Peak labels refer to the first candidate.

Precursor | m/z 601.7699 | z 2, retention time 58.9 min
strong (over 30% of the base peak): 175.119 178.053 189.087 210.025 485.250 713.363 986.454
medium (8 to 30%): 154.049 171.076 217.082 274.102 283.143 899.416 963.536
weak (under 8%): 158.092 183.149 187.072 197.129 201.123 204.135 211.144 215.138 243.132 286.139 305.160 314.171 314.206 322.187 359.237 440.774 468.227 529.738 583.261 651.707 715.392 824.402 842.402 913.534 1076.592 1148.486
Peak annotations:
- 175.12: y1 +R
- 322.19: y2 +F
- 485.25: y3 +Y
- 713.36: y5 +LD
- 842.40: y6 +E
- 899.42: y7 +G
- 986.45: y8 +S
- 217.08: b2 +SE
- 158.09: y1-NH3
- 305.16: y2-NH3
- 468.23: y3-NH3
- 189.09: a2
- 187.07: int GE
- 215.14: int EL-CO
- 243.13: int EL
- 274.10: int ESG
Proposed sequence: SESGELDYFR - high
Modifications: none; Theoretical neutral mass: 1201.5251 Da; Precursor mass error: +0.1 ppm; Intensity explained: 61%; Cleavages seen: 7 of 9; Precursor neutral mass: 1201.525 Da; Residues whose order the peaks leave open: S1-E2, L6-D7

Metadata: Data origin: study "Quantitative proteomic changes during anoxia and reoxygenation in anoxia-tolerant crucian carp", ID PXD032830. The sample: organism: Carassius carassius. The sample was digested using trypsin. Instrument = Q Exactive.